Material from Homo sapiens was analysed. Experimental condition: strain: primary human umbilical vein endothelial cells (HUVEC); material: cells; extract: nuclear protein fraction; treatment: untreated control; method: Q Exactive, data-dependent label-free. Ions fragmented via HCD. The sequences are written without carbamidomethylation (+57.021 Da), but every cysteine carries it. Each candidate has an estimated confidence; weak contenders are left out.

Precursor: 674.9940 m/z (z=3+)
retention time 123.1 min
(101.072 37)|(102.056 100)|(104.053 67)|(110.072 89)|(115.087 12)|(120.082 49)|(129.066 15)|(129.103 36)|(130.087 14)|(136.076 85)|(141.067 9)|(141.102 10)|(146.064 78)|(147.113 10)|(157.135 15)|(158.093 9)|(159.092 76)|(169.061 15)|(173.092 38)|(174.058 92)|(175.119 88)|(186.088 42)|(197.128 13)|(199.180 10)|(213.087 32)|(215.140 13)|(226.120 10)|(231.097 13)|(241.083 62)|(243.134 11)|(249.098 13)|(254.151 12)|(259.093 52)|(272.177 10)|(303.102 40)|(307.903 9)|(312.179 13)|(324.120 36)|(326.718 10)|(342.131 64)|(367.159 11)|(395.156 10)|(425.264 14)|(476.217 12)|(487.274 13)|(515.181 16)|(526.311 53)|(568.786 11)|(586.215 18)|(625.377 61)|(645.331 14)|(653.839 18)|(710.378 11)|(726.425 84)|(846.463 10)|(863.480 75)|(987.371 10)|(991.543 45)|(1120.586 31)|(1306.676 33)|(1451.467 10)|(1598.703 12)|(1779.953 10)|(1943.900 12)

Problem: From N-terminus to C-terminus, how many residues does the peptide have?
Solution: It contains 16 residues.

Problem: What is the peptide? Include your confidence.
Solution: [+42.0106]-MEETAIWEQHTVTLHR (99%)

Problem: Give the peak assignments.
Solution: 101.072 imm(Q), 102.056 imm(E), 104.053 imm(M), 110.072 imm(H), 146.064 a1, 158.093 y1-NH3, 159.092 imm(W), 173.092 int TA, 174.058 b1, 175.119 y1, 197.128 int TL-H2O, 213.087 int ET-H2O, 215.140 int TL, 231.097 int ET, 241.083 int EE-H2O, 259.093 int EE, 303.102 b2, 312.179 y2, 425.264 y3, 487.274 y8-H2O++, 515.181 b4-H2O, 526.311 y4, 586.215 b5-H2O, 625.377 y5, 645.331 y10-NH3++, 653.839 y10++, 710.378 y11++, 726.425 y6, 846.463 y7-NH3, 863.480 y7, 991.543 y8, 1120.586 y9, 1306.676 y10, 1598.703 b13

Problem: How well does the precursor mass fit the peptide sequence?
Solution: Calculated m/z: 674.9949; error: -1.4 ppm.

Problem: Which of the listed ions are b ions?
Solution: b1, b2 and b13.